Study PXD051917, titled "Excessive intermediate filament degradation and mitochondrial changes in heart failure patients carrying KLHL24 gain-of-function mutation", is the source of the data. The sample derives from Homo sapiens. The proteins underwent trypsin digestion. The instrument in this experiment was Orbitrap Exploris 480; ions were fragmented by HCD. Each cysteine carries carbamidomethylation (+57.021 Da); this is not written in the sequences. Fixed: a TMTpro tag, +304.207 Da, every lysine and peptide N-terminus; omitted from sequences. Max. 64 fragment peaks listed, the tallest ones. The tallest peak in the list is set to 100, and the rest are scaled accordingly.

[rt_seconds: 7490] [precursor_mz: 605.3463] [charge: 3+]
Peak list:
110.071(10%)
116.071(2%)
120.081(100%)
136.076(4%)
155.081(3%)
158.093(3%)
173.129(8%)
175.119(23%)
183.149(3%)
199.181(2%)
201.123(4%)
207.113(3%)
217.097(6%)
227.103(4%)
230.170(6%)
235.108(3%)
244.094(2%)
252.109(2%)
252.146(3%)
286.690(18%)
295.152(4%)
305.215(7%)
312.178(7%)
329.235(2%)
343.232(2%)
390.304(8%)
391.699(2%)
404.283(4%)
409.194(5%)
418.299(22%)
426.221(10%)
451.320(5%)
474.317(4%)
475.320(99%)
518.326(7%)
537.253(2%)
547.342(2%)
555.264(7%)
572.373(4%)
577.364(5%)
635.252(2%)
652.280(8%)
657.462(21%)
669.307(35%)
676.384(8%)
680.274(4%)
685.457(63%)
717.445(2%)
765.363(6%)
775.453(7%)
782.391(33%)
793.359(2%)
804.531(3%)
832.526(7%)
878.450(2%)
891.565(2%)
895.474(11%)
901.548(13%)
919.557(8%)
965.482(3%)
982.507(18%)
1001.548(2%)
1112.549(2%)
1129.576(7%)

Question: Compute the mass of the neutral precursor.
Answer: Result 1813.017 Da; calc: (m/z − 1.00728) × 3.

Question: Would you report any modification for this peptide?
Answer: No modifications to list.

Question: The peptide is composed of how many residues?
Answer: Length: 13 residues.

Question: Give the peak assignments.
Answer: y1 (175.12), y2 (312.18), y3 (426.22), y4 (555.26), y5 (669.31), y6 (782.39), y6^2 (391.70), y7 (895.47), y8 (982.51), y9 (1129.58), b1 (418.30), b2 (475.32), b3 (572.37), b4 (685.46), b5 (832.53), b6 (919.56), y1-NH3 (158.09), y2-NH3 (295.15), y3-NH3 (409.19), y4-H2O (537.25), y5-NH3 (652.28), y6-NH3 (765.36), y7-NH3 (878.45), y8-NH3 (965.48), y9-NH3 (1112.55), b6-H2O (901.55), a1 (390.30), a4 (657.46), a5 (804.53), a6 (891.57), int(GP) (155.08), int(SL-CO) (173.13), int(SL) (201.12), int(FS-CO) (207.11), int(FS-H2O) (217.10), int(FS) (235.11), int(NE) (244.09), int(NH) (252.11), imm(H) (110.07), imm(F) (120.08), tag ion (305.22)

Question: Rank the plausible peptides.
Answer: LGPLFSLLNENHR
Probability correct: 99%

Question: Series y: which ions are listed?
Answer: y1, y2, y3, y4, y5, y6, y7, y8 and y9.